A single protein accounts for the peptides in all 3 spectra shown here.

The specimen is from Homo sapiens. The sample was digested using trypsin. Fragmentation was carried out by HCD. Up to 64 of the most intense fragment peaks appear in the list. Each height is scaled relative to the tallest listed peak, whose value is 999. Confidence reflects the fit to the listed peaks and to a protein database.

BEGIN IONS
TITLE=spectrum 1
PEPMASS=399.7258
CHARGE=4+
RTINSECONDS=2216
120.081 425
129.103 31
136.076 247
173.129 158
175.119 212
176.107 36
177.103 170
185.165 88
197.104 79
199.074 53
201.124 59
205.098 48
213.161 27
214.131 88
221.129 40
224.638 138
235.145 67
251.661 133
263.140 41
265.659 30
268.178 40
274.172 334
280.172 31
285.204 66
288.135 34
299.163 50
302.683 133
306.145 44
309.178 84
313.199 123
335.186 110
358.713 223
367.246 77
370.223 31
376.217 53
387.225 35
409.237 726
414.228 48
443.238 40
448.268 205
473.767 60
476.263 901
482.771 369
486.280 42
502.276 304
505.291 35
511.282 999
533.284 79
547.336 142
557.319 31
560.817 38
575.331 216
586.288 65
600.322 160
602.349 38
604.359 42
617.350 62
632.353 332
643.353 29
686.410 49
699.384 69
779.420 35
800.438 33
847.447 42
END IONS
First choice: GRVYVGFTVNTARR (very high)
Explained peaks: {"Imm-F": 120.08, "Imm-Y": 136.08, "TV-CO internal": 173.13, "y1": 175.12, "GF-CO internal": 177.10, "b2-NH3": 197.10, "TV internal": 201.12, "GF internal": 205.10, "b2": 214.13, "VY-CO internal": 235.15, "VY internal": 263.14, "a3": 285.20, "GFT-H2O internal": 288.14, "GFT internal": 306.15, "y5++": 309.18, "b3": 313.20, "y6++": 358.71, "y7++": 409.24, "NTAR internal": 443.24, "a4": 448.27, "y8-H2O++": 473.77, "b4": 476.26, "y8++": 482.77, "y4-NH3": 486.28, "y9-H2O++": 502.28, "y9++": 511.28, "a5": 547.34, "b5-H2O": 557.32, "y10++": 560.82, "b5": 575.33, "y5-NH3": 600.32, "a6": 604.36, "y5": 617.35, "b6": 632.35, "b7": 779.42, "y7-NH3": 800.44}

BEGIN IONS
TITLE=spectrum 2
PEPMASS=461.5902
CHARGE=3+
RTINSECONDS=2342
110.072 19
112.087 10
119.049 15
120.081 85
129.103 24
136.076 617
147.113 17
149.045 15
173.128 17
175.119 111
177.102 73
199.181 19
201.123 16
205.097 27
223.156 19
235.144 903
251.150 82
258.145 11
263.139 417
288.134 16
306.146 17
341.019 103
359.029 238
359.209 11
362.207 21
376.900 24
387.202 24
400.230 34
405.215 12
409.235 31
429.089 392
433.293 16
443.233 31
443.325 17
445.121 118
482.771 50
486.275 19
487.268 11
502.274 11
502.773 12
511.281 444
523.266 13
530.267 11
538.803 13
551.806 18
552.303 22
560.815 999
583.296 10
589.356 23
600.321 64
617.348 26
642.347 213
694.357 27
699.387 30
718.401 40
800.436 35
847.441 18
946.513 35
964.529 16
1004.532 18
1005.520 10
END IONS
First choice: VYVGFTVNTARR (very high)
Explained peaks: {"Imm-R-NH3": 112.09, "Imm-F": 120.08, "Imm-Y": 136.08, "TV-CO internal": 173.13, "y1": 175.12, "GF-CO internal": 177.10, "TV internal": 201.12, "GF internal": 205.10, "a2": 235.14, "b2": 263.14, "GFT-H2O internal": 288.13, "GFT internal": 306.15, "b3": 362.21, "y7-H2O++": 400.23, "VGFT internal": 405.22, "y7++": 409.24, "NTAR internal": 443.23, "y8++": 482.77, "y4-NH3": 486.28, "y9-H2O++": 502.27, "y9-NH3++": 502.77, "y9++": 511.28, "y10-H2O++": 551.81, "y10-NH3++": 552.30, "y10++": 560.82, "y5-NH3": 600.32, "y5": 617.35, "y11++": 642.35, "y6-NH3": 699.39, "y7-NH3": 800.44, "y8": 964.53, "y9-NH3": 1004.53}

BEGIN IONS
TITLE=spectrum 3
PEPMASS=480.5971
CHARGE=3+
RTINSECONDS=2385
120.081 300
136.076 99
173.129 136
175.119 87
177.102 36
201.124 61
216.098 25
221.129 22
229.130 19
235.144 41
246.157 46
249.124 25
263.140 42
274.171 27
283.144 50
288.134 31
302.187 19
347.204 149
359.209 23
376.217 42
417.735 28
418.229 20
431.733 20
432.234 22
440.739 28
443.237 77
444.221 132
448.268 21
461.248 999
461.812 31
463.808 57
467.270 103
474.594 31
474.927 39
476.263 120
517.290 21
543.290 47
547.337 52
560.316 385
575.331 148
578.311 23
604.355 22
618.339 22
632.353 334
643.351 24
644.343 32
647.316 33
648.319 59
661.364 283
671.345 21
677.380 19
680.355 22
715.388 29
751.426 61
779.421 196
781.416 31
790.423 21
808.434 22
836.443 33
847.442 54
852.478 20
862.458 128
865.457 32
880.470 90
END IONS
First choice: GRVYVGFTVNTAR (very high)
Explained peaks: {"Imm-F": 120.08, "Imm-Y": 136.08, "TV-CO internal": 173.13, "y1": 175.12, "TV internal": 201.12, "NT internal": 216.10, "FT-CO internal": 221.13, "y2-NH3": 229.13, "VY-CO internal": 235.14, "y2": 246.16, "FT internal": 249.12, "VY internal": 263.14, "y3": 347.20, "b8-H2O++": 431.73, "b8++": 440.74, "y4-H2O": 443.24, "y4-NH3": 444.22, "a4": 448.27, "y4": 461.25, "prec-H2O+++": 474.59, "prec-NH3+++": 474.93, "b4": 476.26, "y5-NH3": 543.29, "a5": 547.34, "y5": 560.32, "b5": 575.33, "a6": 604.36, "b6": 632.35, "y6-H2O": 643.35, "y6-NH3": 644.34, "y6": 661.36, "a7": 751.43, "b7": 779.42, "y7-H2O": 790.42, "y7": 808.43, "y8-H2O": 847.44, "a8": 852.48, "b8-H2O": 862.46, "y8": 865.46, "b8": 880.47}

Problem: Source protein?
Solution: Structure-specific endonuclease subunit SLX1 (SLX1A, Q9BQ83).

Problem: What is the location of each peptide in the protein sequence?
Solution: GRVYVGFTVNTAR (28-40), GRVYVGFTVNTARR (28-41), VYVGFTVNTARR (30-41).

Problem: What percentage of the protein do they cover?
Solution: The peptides include 14 of the 275 residues of the protein (5%).